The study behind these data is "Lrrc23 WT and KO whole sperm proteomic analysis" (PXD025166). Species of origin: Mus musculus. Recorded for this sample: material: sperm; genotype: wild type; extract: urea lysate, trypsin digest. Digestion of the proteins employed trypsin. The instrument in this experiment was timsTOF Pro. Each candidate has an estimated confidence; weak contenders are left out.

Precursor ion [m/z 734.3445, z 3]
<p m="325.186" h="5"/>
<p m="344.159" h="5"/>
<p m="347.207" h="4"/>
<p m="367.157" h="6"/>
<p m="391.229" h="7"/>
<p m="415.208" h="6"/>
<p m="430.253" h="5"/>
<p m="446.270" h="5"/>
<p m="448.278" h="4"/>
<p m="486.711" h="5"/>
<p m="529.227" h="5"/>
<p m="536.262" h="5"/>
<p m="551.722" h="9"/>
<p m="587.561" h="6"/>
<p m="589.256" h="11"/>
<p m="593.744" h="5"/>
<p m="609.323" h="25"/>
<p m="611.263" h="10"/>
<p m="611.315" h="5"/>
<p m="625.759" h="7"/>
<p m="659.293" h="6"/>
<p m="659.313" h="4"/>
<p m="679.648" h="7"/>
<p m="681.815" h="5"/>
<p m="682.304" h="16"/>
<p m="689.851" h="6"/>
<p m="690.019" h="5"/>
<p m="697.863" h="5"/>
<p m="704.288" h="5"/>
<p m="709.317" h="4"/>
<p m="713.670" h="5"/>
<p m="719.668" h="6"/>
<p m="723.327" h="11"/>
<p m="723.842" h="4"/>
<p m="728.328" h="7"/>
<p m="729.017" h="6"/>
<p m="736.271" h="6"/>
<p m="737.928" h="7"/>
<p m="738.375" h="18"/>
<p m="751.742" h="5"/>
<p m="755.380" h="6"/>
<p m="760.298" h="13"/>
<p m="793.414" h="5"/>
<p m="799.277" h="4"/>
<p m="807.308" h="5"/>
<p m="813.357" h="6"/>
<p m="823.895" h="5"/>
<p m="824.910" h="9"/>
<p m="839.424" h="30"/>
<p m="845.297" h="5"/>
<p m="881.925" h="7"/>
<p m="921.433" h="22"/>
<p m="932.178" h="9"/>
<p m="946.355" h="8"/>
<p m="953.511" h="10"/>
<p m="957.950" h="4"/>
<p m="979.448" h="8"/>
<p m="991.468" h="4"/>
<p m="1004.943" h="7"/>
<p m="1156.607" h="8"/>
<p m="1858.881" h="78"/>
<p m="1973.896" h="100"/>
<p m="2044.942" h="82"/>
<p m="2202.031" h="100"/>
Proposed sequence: [Carbamidomethyl]-VADPDHDHTGFLTEYVATR, fair, 70%; VAD[Carbamidomethyl]PDHDHTGFLTEYVATR, speculative, 5%; VADPD[Carbamidomethyl]HDHTGFLTEYVATR, speculative, 5%; none of these, speculative, 20%
Observed mass: 2200.012 Da
Annotated peaks under the best match:
y3 +ATR 347.207
y4 +V 446.270
y6 +EY 738.375
y7 +T 839.424
y10 +GFL 1156.607
y12 2+ +HT 697.863
y13 2+ +D 755.380
y14 2+ +H 823.895
y16 +PD 1858.881
y17 +D 1973.896
y18 +A 2044.942
b10 2+ 551.722
b12 2+ +FL 681.815
y16-NH3 2+ 921.433
b13-H2O 2+ 723.327
b18-H2O 2+ 1004.943